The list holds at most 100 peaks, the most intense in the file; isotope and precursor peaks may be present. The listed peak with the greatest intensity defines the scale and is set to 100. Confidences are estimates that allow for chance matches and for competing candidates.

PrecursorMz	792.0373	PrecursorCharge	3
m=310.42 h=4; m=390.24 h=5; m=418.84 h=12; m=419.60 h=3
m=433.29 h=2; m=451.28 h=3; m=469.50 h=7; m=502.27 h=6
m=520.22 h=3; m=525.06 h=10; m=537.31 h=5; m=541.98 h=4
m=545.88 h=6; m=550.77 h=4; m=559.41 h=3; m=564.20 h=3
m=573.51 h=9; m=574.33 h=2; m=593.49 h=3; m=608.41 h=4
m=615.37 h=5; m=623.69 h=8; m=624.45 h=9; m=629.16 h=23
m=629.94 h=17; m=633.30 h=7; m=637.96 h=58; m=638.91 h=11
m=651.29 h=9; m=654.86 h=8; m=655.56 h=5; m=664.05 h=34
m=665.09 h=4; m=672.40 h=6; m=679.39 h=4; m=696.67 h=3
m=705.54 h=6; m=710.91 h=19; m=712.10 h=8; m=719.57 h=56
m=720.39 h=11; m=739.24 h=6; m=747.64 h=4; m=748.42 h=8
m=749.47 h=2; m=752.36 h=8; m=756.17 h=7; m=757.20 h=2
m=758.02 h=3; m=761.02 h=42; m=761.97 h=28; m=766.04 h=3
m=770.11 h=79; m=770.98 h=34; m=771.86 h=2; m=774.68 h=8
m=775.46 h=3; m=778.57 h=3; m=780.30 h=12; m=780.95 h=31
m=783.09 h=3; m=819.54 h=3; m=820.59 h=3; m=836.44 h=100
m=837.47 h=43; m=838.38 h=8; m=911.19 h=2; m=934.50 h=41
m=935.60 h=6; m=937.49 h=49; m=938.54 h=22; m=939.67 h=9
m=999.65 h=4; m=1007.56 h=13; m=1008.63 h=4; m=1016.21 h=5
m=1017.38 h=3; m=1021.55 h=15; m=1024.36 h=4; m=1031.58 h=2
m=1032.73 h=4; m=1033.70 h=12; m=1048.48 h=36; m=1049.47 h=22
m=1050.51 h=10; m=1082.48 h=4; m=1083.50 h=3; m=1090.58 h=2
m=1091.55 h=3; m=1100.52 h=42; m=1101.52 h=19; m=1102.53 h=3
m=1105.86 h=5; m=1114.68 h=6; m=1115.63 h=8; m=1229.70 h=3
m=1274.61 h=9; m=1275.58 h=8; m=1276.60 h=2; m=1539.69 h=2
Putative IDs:
1. [Carbamidomethyl]-WVHPEIDNPEYTPDSNLYK [tentative, 55%]
2. WVH[Carbamidomethyl]PEIDNPEYTPDSNLYK [doubtful, 5%]
3. none of these [tentative, 40%]
The peaks do not settle the modification site.
Neutral mass: 2373.090 Da
Fragment matches under the best match: y7 = 836.44, b12^2 = 770.11, b10^2 = 637.96, b11^2 = 719.57, y8 = 937.49, y7+i = 837.47, y9 = 1100.52, b12-H2O^2 = 761.02, b7 = 934.50, b8 = 1048.48, y11^2 = 664.05, b8+i = 1049.47, y8+i = 938.54, y9+i = 1101.52, y17-H2O^2 = 1007.56, y7^2 = 418.84, b8^2 = 525.06, b9^2 = 573.51, y5 = 624.45, b10 = 1274.61, b10+i = 1275.58, y11-H2O^2 = 654.86, b7+i = 935.60, b18^2 = 1114.68, y4 = 537.31, y10^2 = 615.37, y9^2 = 550.77, b6 = 819.54, y10 = 1229.70, y13^2 = 778.57

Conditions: The specimen is from Magallana gigas. Enzyme: trypsin. Fragmentation was carried out by CID. Fragment tolerance: 0.5 m/z.